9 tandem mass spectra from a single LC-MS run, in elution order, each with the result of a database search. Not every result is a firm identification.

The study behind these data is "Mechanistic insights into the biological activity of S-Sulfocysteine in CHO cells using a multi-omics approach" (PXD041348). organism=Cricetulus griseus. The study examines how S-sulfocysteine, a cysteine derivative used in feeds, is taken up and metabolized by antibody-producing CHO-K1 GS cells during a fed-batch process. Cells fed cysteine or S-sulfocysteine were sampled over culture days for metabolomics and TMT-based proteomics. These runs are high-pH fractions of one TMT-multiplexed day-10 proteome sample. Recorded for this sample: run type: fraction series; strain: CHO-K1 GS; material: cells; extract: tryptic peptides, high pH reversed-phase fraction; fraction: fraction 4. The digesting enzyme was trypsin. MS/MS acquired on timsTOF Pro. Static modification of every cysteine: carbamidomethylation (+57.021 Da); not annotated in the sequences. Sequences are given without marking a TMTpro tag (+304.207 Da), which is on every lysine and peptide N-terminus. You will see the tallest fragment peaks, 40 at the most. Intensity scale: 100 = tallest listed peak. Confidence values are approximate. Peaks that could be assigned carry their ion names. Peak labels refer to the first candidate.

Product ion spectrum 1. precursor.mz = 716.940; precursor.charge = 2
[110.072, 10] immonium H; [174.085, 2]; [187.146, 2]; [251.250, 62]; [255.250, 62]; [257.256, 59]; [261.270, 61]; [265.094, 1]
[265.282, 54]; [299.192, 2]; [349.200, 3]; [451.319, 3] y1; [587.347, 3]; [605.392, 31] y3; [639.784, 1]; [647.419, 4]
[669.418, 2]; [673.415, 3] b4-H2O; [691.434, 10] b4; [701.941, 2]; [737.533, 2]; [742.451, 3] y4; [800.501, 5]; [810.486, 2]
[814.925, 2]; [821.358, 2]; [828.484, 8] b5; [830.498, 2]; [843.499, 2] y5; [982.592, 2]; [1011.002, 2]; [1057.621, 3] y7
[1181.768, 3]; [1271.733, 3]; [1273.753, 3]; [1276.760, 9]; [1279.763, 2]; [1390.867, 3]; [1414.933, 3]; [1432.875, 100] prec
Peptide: ATLTHPGK
Certainty: 0.90

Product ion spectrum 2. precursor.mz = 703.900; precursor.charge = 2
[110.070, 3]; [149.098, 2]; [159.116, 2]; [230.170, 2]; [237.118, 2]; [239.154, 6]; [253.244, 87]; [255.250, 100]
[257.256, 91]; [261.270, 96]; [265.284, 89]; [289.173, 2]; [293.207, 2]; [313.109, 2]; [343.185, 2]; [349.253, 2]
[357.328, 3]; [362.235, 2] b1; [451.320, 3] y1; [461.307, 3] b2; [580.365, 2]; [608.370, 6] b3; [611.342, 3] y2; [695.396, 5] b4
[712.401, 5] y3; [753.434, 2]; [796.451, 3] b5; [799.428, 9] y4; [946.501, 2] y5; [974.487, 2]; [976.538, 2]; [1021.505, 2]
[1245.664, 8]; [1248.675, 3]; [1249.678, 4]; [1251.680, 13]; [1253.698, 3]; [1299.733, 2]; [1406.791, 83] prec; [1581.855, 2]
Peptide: GVFSTCK
Certainty: 0.90

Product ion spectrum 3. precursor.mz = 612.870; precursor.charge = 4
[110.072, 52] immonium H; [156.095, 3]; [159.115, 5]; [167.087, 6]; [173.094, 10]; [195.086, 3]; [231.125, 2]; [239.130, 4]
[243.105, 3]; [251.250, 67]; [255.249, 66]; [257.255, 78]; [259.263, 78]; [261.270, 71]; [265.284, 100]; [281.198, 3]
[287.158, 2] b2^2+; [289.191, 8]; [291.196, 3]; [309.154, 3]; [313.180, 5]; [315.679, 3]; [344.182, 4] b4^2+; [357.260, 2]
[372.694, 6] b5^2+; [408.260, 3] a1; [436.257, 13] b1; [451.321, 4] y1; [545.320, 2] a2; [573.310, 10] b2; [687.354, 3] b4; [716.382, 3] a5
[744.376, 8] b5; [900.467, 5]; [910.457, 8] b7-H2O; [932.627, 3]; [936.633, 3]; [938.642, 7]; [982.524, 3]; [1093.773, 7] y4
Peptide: MHGGGPSVTAGVPLKK
Certainty: 0.90

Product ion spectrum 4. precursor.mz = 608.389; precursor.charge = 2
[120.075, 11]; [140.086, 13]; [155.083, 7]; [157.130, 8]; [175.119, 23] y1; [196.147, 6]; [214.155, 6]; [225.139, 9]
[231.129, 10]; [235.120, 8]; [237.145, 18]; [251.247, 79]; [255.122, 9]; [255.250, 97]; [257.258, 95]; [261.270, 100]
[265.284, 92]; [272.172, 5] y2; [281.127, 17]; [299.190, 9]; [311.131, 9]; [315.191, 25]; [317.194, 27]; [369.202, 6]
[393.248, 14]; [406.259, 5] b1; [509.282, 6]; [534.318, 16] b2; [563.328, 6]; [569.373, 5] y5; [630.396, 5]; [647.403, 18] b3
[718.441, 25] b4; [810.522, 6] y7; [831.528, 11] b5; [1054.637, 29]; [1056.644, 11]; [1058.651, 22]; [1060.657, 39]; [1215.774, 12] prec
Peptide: TQLALLPR
Certainty: 0.90

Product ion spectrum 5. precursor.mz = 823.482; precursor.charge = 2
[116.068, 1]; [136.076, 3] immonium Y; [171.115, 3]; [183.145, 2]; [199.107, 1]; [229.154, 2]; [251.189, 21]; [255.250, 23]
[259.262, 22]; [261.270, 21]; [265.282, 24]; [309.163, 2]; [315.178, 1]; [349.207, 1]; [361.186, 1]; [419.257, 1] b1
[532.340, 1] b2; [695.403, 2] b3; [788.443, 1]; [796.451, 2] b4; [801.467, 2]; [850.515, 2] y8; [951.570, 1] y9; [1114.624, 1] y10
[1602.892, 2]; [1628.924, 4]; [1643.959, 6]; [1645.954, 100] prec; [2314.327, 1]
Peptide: NIYTPTPLLGPR
Certainty: 0.90

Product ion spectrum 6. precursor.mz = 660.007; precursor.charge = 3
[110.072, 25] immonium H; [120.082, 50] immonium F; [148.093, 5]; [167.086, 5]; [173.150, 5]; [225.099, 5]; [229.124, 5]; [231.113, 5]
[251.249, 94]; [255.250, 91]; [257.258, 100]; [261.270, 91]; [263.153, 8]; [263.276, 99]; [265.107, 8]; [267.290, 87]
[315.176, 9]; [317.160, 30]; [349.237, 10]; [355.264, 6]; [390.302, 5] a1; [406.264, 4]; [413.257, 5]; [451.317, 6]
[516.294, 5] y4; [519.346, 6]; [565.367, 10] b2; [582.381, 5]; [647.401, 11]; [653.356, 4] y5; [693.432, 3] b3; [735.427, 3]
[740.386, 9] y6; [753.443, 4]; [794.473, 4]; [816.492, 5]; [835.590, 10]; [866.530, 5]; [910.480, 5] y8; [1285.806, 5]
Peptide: IFQMDEGLSHIMPR
Certainty: 0.90

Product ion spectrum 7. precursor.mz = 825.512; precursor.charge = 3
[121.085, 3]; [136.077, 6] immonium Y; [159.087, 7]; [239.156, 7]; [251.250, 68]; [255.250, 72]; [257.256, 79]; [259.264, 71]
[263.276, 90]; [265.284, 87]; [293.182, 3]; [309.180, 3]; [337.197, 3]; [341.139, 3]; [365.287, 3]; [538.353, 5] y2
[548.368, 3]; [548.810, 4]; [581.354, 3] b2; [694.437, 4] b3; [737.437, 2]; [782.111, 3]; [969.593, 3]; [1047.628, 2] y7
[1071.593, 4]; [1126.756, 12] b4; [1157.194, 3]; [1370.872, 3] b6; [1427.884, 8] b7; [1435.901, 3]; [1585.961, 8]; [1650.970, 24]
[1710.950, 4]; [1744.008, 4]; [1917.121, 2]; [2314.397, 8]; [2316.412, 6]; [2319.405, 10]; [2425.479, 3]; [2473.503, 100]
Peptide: YLLKPFGPEGLLSK
Certainty: 0.90

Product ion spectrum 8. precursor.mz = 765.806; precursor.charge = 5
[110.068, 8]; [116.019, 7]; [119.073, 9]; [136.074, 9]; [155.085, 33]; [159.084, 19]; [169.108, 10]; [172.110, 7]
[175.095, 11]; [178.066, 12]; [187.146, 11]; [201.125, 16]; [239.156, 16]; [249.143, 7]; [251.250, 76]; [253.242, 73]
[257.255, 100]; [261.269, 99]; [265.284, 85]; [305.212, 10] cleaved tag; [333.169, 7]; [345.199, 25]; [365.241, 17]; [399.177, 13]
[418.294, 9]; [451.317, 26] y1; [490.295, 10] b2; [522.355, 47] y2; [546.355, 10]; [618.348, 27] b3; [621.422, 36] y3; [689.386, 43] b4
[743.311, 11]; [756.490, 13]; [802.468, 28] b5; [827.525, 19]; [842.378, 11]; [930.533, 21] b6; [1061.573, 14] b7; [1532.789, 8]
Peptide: ANQAIQMACQSLGEPGCTQAQVLSAATIVAK
Certainty: 0.90

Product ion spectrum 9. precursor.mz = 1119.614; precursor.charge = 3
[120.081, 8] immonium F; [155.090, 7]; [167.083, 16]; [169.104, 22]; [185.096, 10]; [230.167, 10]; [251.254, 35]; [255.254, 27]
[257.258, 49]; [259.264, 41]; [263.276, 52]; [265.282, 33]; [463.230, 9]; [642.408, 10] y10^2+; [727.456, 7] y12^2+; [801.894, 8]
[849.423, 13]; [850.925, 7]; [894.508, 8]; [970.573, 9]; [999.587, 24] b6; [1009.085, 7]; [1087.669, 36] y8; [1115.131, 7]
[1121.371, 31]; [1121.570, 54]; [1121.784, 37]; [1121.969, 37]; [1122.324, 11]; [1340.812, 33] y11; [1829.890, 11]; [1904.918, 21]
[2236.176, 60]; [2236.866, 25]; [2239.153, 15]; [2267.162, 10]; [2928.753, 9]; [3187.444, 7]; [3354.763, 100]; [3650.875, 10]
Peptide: VVSYFVSGCDPSIMGIGPVPAINGALK
Certainty: 0.60
Competing matches: none of these, probability 0.40